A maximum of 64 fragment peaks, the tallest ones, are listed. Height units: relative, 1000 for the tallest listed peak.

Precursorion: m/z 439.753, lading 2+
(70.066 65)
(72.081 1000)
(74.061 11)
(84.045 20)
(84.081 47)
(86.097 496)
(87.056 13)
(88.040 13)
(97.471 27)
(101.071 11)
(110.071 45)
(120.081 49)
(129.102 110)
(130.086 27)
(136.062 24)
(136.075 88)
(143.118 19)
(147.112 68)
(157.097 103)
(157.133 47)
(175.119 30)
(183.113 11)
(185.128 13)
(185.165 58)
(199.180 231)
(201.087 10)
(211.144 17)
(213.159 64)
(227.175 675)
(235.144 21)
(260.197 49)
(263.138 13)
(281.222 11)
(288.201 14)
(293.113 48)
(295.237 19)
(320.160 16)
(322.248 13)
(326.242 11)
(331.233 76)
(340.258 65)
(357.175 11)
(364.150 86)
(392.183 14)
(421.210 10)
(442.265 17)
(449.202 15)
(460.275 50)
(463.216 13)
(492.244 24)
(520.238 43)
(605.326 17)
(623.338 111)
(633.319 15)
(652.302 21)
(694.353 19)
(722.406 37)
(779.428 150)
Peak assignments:
147.112: y1 +K
260.197: y2 +L
331.233: y3 +A
460.275: y4 +E
623.338: y5 +Y
722.406: y6 +V
779.428: y7 +G
157.097: b2 +VG
130.086: y1-NH3
442.265: y4-H2O
605.326: y5-H2O
129.102: a2
157.133: internal-AL-CO
185.128: internal-AL
201.087: internal-EA
235.144: internal-VY-CO
263.138: internal-VY
293.113: internal-YE
320.160: internal-GVY
364.150: internal-YEA
392.183: internal-VYE
449.202: internal-GVYE
463.216: internal-VYEA
72.081: immonium V
84.045: immonium E-H2O
84.081: immonium K-NH3
86.097: immonium L/I
136.075: immonium Y
Call: VGVYEALK (confidence 99%)
Calculated mass: 877.4909 Da; Cleavages seen: 7 of 7; From protein: Malate dehydrogenase, cytoplasmic (Mdh1, P14152); Position in protein: 207-214; Precursor neutral mass: 877.491 Da; Cleavage: one end was not made by the enzyme

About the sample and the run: Organism: Mus musculus. Conditions of this sample: genotype: wild type. Proteins were subjected to digestion with trypsin. Recorded with HCD fragmentation (instrument: Q Exactive Plus).